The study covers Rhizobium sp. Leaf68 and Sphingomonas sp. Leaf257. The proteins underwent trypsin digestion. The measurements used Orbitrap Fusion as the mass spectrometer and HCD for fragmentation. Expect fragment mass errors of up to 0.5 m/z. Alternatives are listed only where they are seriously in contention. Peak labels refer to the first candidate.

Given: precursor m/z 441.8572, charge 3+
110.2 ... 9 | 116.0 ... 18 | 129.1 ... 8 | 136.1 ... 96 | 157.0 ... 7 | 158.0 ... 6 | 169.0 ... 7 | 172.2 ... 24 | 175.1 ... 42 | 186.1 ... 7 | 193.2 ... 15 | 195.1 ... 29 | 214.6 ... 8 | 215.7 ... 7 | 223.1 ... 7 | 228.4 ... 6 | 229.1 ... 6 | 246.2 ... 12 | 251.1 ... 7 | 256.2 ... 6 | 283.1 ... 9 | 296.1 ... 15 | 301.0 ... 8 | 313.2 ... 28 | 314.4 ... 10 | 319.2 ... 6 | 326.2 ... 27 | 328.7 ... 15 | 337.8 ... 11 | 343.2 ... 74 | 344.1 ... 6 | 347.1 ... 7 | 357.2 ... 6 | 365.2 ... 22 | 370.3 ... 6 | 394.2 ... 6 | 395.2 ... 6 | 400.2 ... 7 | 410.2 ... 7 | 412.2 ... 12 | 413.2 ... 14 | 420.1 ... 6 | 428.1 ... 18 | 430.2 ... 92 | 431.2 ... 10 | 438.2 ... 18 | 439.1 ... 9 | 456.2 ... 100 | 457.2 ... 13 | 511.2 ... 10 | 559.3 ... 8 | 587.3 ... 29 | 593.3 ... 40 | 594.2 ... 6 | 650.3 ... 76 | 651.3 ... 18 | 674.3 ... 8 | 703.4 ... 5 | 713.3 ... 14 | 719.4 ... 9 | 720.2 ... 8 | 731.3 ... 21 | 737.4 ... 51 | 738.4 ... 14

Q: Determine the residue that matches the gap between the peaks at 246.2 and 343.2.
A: Subtraction gives 97.0, which matches the residue mass of proline (P) (97.1).

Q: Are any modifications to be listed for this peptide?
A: Yes, the following: carbamidomethylation on C4.

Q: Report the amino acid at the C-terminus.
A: Arginine, symbol R.

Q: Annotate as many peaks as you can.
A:
175.1  y1 +R
246.2  y2 +A
343.2  y3 +P
172.2  y3^2+
430.2  y4 +S
593.3  y5 +Y
650.3  y6 +G
737.4  y7 +S
195.1  b2 +HG
296.1  b3 +T
456.2  b4 +C[Carbamidomethyl]
587.3  b5 +M
674.3  b6 +S
337.8  b6^2+
731.3  b7 +G
412.2  y4-18
413.2  y4-17
719.4  y7-18
438.2  b4-18
328.7  b6-18^2+
713.3  b7-18
428.1  a4
136.1  imm(Y)
431.2  y4 M+1
457.2  b4 M+1
594.2  y5 M+1
651.3  y6 M+1
738.4  y7 M+1

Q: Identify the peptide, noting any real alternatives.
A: HGTC[Carbamidomethyl]MSGYSPAR (prob. 99%)